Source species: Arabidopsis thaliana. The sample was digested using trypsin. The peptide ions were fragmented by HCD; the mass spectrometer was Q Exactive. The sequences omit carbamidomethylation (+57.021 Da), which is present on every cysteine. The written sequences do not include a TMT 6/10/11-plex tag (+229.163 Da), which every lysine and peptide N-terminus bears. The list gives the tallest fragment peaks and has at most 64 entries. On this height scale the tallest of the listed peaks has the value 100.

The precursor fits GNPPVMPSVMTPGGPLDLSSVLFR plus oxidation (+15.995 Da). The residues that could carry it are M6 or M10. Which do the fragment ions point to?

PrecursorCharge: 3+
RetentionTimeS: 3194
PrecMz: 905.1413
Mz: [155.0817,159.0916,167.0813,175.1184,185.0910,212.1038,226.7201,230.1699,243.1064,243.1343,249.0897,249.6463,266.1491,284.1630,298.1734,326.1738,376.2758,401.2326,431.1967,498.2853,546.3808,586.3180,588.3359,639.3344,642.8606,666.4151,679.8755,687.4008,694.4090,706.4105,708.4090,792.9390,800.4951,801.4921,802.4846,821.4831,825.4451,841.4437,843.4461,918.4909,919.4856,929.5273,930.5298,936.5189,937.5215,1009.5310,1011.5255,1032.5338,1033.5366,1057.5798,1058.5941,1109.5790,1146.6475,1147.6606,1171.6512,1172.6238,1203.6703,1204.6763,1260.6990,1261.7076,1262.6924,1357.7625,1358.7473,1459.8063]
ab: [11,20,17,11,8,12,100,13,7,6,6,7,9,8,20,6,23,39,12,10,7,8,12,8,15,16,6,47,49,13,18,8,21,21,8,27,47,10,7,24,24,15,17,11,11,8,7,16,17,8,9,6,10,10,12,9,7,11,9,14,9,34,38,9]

ion(s): b6 at 825.4451 and b8 at 1009.5310 | fits: M10 | does not fit: M6. The site is M10: GNPPVMPSVM[Oxidation]TPGGPLDLSSVLFR.

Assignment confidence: 98%
Peak labels: 175.1184 y1, 708.4090 y6, 821.4831 y7, 936.5189 y8, 1146.6475 y10, 1203.6703 y11, 1260.6990 y12, 1357.7625 y13, 401.2326 b2, 498.2853 b3, 694.4090 b5, 825.4451 b6, 1009.5310 b8, 918.4909 y8-H2O, 919.4856 y8-NH3, 666.4151 a5, 212.1038 internal PGG, 266.1491 internal PSV-H2O, 284.1630 internal PSV, 326.1738 internal PLD, 431.1967 internal PSVM[Oxidation], 230.1699 whole tag, 937.5215 y8 isotope, 1147.6606 y10 isotope, 1358.7473 y13 isotope